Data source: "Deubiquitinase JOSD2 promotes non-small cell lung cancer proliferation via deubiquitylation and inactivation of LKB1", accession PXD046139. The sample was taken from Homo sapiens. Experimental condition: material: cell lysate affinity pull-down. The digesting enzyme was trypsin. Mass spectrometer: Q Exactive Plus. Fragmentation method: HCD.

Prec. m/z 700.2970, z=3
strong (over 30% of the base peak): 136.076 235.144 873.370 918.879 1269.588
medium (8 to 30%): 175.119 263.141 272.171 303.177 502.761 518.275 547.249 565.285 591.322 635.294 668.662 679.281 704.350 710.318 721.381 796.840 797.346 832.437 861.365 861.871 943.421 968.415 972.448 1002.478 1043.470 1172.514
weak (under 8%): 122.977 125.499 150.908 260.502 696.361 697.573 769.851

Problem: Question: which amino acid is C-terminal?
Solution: R, arginine.

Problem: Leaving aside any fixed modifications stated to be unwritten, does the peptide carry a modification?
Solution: Yes. The peptide carries the following: deamidation on N7 and carbamidomethylation on C10.

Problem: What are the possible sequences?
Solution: YVDEYRN[+0.9840]DYC[+57.0215]EGYVPR - 95%

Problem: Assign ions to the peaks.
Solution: 175.119 (y1); 272.171 (y2); 591.322 (y5); 1043.470 (y8); 796.840 (y12^2); 861.365 (y13^2); 918.879 (y14^2); 968.415 (y15^2); 263.141 (b2); 235.144 (a2); 136.076 (immonium Y); 797.346 (y12^2 13C); 861.871 (y13^2 13C)

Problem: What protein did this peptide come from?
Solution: Dual specificity protein kinase CLK4 (CLK4, Q9HAZ1), residues 72 to 87.

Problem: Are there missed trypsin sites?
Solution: 1 found, after R6.

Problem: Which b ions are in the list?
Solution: b2.

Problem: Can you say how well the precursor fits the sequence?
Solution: The m/z should be 700.2986 in theory, so the error is -2.2 ppm.